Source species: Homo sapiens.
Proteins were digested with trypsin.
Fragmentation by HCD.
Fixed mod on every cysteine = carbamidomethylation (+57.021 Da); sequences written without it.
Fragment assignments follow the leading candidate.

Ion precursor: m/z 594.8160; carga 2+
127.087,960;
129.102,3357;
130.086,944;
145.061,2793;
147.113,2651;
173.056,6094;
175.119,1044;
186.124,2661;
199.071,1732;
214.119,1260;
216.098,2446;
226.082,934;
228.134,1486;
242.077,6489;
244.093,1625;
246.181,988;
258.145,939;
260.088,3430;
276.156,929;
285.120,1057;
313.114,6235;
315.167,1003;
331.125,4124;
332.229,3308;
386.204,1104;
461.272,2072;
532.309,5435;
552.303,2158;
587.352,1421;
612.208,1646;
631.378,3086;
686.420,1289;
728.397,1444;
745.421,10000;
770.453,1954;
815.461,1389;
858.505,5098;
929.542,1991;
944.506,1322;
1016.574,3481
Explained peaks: 147.113 is y1 +K, 332.229 is y3 +GK, 461.272 is y4 +E, 532.309 is y5 +A, 631.378 is y6 +V, 745.421 is y7 +N, 858.505 is y8 +I, 929.542 is y9 +A, 1016.574 is y10 +S, 173.056 is b1 +[Carbamyl]-E, 260.088 is b2 +S, 331.125 is b3 +A, 129.102 is y1-H2O, 130.086 is y1-NH3, 258.145 is y5-NH3++, 728.397 is y7-NH3, 242.077 is b2-H2O, 313.114 is b3-H2O, 145.061 is a1, 186.124 is internal-GK, 214.119 is internal-NV, 228.134 is internal-IN, 315.167 is internal-EGK, 386.204 is internal-SAIN
Ranking: {"[Carbamyl]-ESAINVAEGKK": "99%"}
Formula: C49H85N15O19
Monoisotopic mass: 1187.6146 Da
Organism: Homo sapiens